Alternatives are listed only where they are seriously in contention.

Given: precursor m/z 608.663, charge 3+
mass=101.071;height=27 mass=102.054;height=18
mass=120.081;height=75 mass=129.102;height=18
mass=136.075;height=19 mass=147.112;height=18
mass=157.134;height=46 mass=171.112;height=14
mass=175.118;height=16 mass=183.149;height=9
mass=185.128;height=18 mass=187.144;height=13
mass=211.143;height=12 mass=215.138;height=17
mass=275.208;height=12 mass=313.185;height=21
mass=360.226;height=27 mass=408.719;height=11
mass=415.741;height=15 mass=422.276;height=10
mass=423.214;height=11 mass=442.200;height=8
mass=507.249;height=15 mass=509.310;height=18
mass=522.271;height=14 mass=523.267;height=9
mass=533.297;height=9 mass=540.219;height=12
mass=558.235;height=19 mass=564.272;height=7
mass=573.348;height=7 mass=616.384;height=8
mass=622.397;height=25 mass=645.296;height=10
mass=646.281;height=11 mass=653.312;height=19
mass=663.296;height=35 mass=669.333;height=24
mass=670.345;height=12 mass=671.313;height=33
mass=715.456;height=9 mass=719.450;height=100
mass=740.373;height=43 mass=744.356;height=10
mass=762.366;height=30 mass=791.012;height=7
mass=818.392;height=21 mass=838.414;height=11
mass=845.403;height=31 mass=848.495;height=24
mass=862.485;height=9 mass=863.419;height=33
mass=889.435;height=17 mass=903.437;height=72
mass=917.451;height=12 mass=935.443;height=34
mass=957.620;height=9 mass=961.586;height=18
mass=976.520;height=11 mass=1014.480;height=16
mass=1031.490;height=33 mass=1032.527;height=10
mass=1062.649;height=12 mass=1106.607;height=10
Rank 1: [+42.0106]-KETFDVTLEPLSFKK (confidence 99%)
Elemental formula: C85H134N18O26
From protein: Coagulation factor XIII A chain (F13A1, P00488)
Species: Homo sapiens
Peak identities:
719.450 → y6+
120.081 → immonium F
663.296 → b5+
863.419 → b7+
845.403 → b7-H2O+
762.366 → b6+
360.226 → y6++
622.397 → y5+
848.495 → y7+
102.054 → immonium E
129.102 → y1-H2O+
147.112 → y1+
961.586 → y8+
509.310 → y4+
215.138 → int(TL)
415.741 → y7-H2O++
171.112 → b1+
187.144 → int(TL-CO)
275.208 → y2+
211.143 → int(PL)
646.281 → b5-NH3+
423.214 → b7-H2O++
744.356 → b6-H2O+
645.296 → b5-H2O+
422.276 → y3+
183.149 → int(PL-CO)

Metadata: The sample originates from Homo sapiens. The digesting enzyme was trypsin. Fragmentation = HCD.